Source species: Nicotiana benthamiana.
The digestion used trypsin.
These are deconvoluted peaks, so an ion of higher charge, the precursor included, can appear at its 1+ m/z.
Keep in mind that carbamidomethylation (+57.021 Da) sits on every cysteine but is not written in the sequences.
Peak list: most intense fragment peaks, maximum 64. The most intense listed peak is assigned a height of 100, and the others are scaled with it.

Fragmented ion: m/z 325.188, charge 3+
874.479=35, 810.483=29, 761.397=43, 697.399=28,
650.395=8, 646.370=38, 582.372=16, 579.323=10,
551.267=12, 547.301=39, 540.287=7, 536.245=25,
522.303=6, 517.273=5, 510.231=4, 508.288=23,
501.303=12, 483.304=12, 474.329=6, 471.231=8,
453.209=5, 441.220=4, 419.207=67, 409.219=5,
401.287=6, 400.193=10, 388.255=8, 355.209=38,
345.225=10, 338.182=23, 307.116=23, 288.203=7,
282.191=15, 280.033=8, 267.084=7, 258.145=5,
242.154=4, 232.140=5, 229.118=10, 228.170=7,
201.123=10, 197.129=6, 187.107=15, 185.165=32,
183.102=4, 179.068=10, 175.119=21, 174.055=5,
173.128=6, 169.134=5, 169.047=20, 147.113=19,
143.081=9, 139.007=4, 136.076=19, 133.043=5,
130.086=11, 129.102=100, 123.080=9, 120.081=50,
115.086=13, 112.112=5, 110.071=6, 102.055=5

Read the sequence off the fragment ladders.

A neutral mass of 972.542 Da follows from the precursor at m/z 325.188 with charge 3+.

y series from the C-terminal end, starting value H2O + H+ (19.018):
y1 175.119: +156.101 = R
y3 419.207: +244.088 = a gap that fits D + E, or M(+15.99) + P (order open)
y4 547.301: +128.094 = K
y5 646.370: +99.069 = V
y6 761.397: +115.027 = D
y7 874.479: +113.082 = L/I
Last y ion to MH+: 99.07 = V

So far the sequence reads VLDVK[244.088]R, with masses in place of the unread parts. Mass does not tell L from I, so L stands for either.

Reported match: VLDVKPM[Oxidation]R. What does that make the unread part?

PM[Oxidation] accounts for the 244.088 gap (calc. 244.088).
Peptide mass: 972.543 Da (calculated).

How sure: 0.99
Peak annotations: y1 = 175.119 | a2 = 185.165 | y3-CH4SO = 355.209 | y3 = 419.207 | y4-CH4SO = 483.304 | y4 = 547.301 | y5-CH4SO = 582.372 | y5 = 646.370 | y6-CH4SO = 697.399 | y6 = 761.397 | y7-CH4SO = 810.483 | y7 = 874.479